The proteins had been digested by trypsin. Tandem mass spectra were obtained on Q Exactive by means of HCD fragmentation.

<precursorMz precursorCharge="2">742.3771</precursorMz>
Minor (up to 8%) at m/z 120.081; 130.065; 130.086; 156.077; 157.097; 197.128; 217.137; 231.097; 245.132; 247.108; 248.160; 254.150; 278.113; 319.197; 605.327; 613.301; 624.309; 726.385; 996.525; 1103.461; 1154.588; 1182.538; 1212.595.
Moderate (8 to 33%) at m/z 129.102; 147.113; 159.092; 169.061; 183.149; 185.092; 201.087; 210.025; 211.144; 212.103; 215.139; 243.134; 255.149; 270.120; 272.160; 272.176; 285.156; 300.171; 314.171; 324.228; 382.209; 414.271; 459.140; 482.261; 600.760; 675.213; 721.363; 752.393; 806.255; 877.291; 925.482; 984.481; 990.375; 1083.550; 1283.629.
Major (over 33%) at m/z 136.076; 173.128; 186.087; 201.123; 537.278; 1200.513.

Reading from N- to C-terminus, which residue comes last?
Lysine, i.e. K.

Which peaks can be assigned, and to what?
y1 at 147.113 | y2 at 248.160 | y3 at 319.197 | y4 at 482.261 | y5 at 613.301 | y6 at 726.385 | y8 at 925.482 | y9 at 996.525 | y10 at 1083.550 | y11 at 1212.595 | y12 at 1283.629 | b2 at 201.123 | b3 at 272.160 | y1-H2O at 129.102 | y1-NH3 at 130.086 | b3-H2O at 254.150 | b10-H2O at 984.481 | a2 at 173.128 | Imm-Y at 136.076

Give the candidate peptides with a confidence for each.
TVAESAAQLMYATK
P(correct): 99%

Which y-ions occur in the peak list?
y1, y2, y3, y4, y5, y6, y8, y9, y10, y11 and y12.

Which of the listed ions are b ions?
b2 and b3.